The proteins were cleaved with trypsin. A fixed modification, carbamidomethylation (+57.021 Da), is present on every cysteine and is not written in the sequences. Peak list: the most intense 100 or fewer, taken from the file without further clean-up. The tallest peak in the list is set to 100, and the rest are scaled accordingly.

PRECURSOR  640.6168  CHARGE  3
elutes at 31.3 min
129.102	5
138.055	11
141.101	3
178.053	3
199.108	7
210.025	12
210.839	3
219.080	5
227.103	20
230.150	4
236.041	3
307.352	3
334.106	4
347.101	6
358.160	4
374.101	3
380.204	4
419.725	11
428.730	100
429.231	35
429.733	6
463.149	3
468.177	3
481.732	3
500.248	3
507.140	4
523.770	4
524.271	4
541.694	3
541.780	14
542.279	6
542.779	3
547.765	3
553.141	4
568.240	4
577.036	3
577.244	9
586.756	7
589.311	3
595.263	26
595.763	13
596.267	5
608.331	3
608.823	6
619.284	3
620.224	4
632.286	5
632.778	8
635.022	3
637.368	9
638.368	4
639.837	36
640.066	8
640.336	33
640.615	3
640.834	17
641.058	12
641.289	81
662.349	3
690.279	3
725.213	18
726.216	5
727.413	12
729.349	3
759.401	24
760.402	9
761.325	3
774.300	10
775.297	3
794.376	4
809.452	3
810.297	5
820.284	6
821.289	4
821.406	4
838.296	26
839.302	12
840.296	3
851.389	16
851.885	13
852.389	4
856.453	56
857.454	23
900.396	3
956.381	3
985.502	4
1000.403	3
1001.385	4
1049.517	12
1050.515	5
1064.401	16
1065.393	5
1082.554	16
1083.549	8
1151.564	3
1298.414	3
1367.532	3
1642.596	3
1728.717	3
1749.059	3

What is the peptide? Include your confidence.
AM[+15.9949]DEM[+15.9949]DLPEPPSGGKGEK (firm)

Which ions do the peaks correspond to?
| m/z | ion |
|---|---|
| 129.102 | y1-H2O |
| 199.108 | internal PE-CO |
| 219.080 | b2 |
| 227.103 | internal PE |
| 334.106 | b3 |
| 380.204 | y8++ |
| 419.725 | y9-H2O++ |
| 428.730 | y9++ |
| 429.231 | y9++ M+1 |
| 429.733 | y9++ M+2 |
| 463.149 | b4 |
| 507.140 | internal DEM[+15.9949]D |
| 541.780 | y11++ |
| 542.279 | y11++ M+1 |
| 542.779 | y11++ M+2 |
| 589.311 | y12-H2O++ |
| 619.284 | prec-CH4SO+++ |
| 640.615 | prec+++ |
| 662.349 | y7 |
| 725.213 | b6 |
| 726.216 | b6 M+1 |
| 729.349 | y14++ |
| 759.401 | y8 |
| 760.402 | y8 M+1 |
| 774.300 | b7-CH4SO |
| 775.297 | b7-CH4SO M+1 |
| 810.297 | a7 |
| 820.284 | b7-H2O |
| 821.289 | b7-H2O M+1 |
| 838.296 | b7 |
| 839.302 | b7 M+1 |
| 851.389 | y16++ |
| 851.885 | y16++ M+1 |
| 852.389 | y16++ M+2 |
| 856.453 | y9 |
| 857.454 | y9 M+1 |
| 985.502 | y10 |
| 1064.401 | b9 |
| 1082.554 | y11 |
| 1083.549 | y11 M+1 |

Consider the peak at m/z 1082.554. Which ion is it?
m/z 1082.554 is y11: the last 11 residues (PEPPSGGKGEK), charge 1+.

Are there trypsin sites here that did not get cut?
Yes: after K15 (1 in all).

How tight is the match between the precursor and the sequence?
-0.1 ppm, based on a calculated m/z of 640.6169.